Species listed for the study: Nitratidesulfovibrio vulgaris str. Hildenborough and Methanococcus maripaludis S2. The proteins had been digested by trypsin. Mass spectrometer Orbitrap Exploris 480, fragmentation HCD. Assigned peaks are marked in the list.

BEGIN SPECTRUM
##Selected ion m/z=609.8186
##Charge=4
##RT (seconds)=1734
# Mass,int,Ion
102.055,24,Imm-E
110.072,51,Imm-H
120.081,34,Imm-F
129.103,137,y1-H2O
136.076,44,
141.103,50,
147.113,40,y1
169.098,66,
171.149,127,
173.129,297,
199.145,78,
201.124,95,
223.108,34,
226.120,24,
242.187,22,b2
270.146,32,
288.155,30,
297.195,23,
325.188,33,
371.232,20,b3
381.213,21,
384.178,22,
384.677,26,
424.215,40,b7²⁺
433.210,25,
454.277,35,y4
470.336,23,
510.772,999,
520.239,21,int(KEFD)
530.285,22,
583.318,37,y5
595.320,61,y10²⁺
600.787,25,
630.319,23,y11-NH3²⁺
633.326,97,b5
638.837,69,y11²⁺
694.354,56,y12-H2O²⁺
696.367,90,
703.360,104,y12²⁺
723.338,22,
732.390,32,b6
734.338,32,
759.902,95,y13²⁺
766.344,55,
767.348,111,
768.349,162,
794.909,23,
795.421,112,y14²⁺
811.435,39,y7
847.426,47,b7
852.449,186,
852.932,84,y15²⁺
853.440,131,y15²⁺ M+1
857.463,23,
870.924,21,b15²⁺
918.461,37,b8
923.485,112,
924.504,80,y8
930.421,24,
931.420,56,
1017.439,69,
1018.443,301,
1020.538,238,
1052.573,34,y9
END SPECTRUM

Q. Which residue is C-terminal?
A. K, lysine.

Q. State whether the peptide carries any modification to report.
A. No, there is none to report.

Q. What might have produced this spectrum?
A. IKEFDVDALESHQIDLEGHIK - 99%
Probably co-isolated: VVPAGVSLDSFK, 2+, precursor 609.84. Ions: 199.145: b2, 381.213: y3, 852.449: y8, 923.485: y9, 1020.538: y10